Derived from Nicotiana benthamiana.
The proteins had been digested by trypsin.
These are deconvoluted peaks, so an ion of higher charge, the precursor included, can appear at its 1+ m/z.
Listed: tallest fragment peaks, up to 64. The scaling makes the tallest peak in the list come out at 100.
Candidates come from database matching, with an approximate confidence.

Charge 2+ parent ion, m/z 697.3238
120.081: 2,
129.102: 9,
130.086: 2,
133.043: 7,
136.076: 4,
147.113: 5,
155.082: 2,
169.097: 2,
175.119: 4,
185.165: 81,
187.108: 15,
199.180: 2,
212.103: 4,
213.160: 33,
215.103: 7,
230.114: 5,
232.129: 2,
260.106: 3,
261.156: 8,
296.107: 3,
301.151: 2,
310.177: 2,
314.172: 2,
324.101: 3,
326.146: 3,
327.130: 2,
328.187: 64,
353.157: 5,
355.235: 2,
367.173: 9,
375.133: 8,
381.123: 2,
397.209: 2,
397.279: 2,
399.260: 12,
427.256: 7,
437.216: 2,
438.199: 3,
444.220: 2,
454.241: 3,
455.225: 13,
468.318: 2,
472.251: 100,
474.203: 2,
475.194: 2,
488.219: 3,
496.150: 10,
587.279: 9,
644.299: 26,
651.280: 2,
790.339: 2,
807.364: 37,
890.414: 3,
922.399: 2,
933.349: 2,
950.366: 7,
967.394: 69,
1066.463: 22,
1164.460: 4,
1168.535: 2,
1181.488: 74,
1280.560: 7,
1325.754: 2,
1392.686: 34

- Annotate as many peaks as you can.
  * 147.11 = y1 +K
* 261.16 = y2 +N
* 472.25 = y4 +PN
* 644.30 = y6 +GD
* 967.39 = y8 +C(cam)Y
* 1066.46 = y9 +V
* 1181.49 = y10 +D
* 1280.56 = y11 +V
* 213.16 = b2 +LV
* 328.19 = b3 +D
* 427.26 = b4 +V
* 807.36 = b7 +C(cam)YG
* 922.40 = b8 +D
* 129.10 = y1-H2O
* 130.09 = y1-NH3
* 454.24 = y4-H2O
* 455.23 = y4-NH3
* 790.34 = y7-NH3
* 950.37 = y8-NH3
* 475.19 = y8-H2O++
* 1164.46 = y10-NH3
* 310.18 = b3-H2O
* 185.17 = a2
* 399.26 = a4
* 187.11 = int(VD-CO)
* 212.10 = int(PN)
* 215.10 = int(VD)
* 260.11 = int(VC(cam))
* 296.11 = int(C(cam)Y-CO)
* 314.17 = int(VDV)
* 324.10 = int(C(cam)Y)
* 326.15 = int(PNN)
* 327.13 = int(DPN)
* 375.13 = int(DVC(cam))
* 381.12 = int(C(cam)YG)
* 474.20 = int(VDVC(cam))
* 496.15 = int(C(cam)YGD)
* 133.04 = imm. C(cam)
* 136.08 = imm. Y

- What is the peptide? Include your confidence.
  LVDVC(cam)YGDPNNK (prob. 99%)